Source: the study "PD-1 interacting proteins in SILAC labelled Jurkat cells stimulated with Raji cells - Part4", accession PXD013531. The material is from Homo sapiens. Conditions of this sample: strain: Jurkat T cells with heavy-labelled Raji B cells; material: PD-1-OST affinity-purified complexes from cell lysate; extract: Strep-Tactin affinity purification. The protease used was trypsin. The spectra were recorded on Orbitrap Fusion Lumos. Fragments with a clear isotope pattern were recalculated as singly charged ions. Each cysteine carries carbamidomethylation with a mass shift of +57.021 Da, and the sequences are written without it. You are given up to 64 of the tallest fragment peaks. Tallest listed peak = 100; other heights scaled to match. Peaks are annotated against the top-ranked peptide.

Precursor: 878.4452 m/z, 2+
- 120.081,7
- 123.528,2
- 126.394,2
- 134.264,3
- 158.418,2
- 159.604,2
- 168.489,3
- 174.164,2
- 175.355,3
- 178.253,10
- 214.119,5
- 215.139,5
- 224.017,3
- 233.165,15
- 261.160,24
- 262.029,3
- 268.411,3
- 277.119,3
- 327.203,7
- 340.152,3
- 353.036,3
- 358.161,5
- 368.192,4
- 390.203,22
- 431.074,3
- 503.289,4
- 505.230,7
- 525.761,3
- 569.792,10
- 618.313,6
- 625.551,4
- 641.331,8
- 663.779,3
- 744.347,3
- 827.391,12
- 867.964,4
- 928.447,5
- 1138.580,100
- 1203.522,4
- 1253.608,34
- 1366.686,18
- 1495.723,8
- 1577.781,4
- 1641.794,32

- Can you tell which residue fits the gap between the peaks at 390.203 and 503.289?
  The gap comes to 113.086. The residue that fits is leucine or isoleucine (L/I), residue mass 113.084.

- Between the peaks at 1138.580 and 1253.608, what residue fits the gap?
  A difference of 115.028 is observed; it matches aspartate (D), residue mass 115.027.

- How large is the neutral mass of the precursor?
  (m/z − 1.00728) × 2 = 1754.876 Da.

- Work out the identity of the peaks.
  * 641.331 = y4
* 827.391 = y6 +GE
* 928.447 = y7 +T
* 1138.580 = y9 +PL
* 569.792 = y9^2+
* 1253.608 = y10 +D
* 1366.686 = y11 +L
* 1495.723 = y12 +E
* 261.160 = b2 +LF
* 390.203 = b3 +E
* 503.289 = b4 +L
* 618.313 = b5 +D
* 233.165 = a2
* 215.139 = internal-LT
* 277.119 = internal-FE
* 340.152 = internal-ELD-18
* 358.161 = internal-ELD
* 505.230 = internal-FELD
* 120.081 = imm. F

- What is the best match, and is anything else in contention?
  LFELDPLTGEWHYK[Label:13C(6)15N(2)]
Estimated probability: 0.99